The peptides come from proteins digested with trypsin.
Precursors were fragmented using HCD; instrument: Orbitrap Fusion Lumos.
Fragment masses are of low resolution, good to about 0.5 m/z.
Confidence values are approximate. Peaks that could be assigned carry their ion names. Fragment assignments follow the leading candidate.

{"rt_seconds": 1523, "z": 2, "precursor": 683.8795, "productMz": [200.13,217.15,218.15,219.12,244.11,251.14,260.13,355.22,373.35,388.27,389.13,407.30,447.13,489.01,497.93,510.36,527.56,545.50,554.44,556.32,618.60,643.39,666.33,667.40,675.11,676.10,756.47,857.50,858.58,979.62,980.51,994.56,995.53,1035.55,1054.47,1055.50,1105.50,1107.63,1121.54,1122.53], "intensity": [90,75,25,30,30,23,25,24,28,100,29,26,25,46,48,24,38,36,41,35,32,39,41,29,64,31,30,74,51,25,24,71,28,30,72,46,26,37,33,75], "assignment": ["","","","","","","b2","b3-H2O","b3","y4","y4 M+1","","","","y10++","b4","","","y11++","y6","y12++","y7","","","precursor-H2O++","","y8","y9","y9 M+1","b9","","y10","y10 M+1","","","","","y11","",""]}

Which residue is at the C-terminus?
Lysine [K].

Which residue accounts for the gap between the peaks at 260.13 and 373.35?
That is a gap of 113.22, so it matches leucine or isoleucine (L/I) (residue mass 113.08).

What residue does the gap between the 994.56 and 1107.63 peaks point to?
A gap of 113.07 fits leucine or isoleucine (L/I), residue mass 113.08.

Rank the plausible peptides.
MKLHTLSPAPGSK
Certainty: 0.99

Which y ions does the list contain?
y4, y6, y7, y8, y9, y10, y11 and y12.

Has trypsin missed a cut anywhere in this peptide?
1 missed, following K2.

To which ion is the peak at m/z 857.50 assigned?
The identity of the m/z 857.50 peak is y9: the last 9 residues (TLSPAPGSK), charge 1+.